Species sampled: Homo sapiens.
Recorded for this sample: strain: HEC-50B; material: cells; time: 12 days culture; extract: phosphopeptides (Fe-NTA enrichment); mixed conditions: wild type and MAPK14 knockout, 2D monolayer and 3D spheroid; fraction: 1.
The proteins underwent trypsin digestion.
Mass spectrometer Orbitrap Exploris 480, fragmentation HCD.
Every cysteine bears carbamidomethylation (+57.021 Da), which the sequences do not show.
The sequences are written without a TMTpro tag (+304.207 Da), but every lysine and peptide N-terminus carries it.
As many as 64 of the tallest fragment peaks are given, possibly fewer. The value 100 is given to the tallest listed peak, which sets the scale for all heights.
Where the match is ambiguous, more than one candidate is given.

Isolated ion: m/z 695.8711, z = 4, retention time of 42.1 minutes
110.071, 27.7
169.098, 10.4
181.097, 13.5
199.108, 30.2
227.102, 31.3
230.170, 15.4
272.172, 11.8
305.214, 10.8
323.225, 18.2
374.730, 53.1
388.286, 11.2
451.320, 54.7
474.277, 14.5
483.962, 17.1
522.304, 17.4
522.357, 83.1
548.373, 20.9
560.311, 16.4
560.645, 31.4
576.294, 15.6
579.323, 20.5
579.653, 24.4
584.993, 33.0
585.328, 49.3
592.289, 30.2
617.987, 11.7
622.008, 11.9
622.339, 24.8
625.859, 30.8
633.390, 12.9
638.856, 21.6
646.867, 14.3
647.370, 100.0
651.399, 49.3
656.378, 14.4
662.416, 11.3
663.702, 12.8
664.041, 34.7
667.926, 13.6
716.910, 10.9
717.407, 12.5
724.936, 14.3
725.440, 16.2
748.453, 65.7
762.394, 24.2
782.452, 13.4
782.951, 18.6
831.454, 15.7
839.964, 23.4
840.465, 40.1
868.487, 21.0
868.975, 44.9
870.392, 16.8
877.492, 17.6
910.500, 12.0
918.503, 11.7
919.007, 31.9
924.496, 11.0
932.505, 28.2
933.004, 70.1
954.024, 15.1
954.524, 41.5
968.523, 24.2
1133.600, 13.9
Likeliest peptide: RPLRPQVVT(ph)DDDGQAPEAK, probability 99%
PTMs: phosphorylation on T9; Precursor mass error: +1.4 ppm; Explained intensity: 30%; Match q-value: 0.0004; Species: Homo sapiens; Observed mass: 2779.455 Da; Order taken from the database: R1-G13, Q14-A15
Labelled peaks: 305.214 (whole tag) | 374.730 (y4++) | 451.320 (y1) | 474.277 (y6++) | 522.357 (y2) | 633.390 (y3-H2O) | 651.399 (y3) | 724.936 (b10-H3PO4++) | 725.440 (b10-H3PO4++ isotope) | 748.453 (y4) | 782.452 (b11-H3PO4++) | 782.951 (b11-H3PO4++ isotope) | 839.964 (b12-H3PO4++) | 840.465 (b12-H3PO4++ isotope) | 932.505 (b14-H3PO4++)